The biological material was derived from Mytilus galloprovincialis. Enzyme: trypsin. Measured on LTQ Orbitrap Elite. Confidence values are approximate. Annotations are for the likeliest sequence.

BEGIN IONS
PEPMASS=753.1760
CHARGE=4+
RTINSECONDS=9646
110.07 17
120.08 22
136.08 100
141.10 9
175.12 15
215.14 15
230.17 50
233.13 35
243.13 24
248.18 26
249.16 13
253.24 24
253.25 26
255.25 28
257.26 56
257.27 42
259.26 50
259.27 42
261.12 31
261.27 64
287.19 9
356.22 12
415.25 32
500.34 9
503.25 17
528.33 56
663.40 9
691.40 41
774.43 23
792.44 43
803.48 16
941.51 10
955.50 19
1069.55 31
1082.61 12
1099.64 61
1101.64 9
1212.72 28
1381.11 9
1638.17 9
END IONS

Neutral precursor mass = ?
The m/z less the proton mass (1.00728), all multiplied by 4, is 3008.675 Da.

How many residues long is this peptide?
Residues: 21.

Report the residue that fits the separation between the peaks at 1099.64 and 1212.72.
The separation is 113.08, consistent with leucine or isoleucine (L/I) at residue mass 113.08.

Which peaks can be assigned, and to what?
immonium Y = 136.08, y7 = 1099.64, b3 = 528.33, intact tag = 230.17, b5 = 792.44, b4 = 691.40, PY-CO internal = 233.13, b2 = 415.25, b7 = 1069.55, PY internal = 261.12, y8 = 1212.72, IE internal = 243.13, b5-H2O = 774.43, b6 = 955.50, PYIE internal = 503.25, y1 = 175.12, IE-CO internal = 215.14, IEI internal = 356.22, y7-NH3 = 1082.61, a3 = 500.34, y9^2 = 663.40, b1 = 287.19

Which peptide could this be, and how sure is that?
* (+229.16)-GQLYTYNPYIEIIIPNK(+229.16)ENIR (0.99)

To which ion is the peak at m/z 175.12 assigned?
That peak, m/z 175.12, is y1: the last residue (R), charge 1+.

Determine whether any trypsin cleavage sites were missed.
The missed-cleavage count is 1, with no cut after K17.

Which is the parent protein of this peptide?
Vitellogenin domain-containing protein (MGAL_10B076141, A0A8B6HLJ4), residues 1077 to 1097.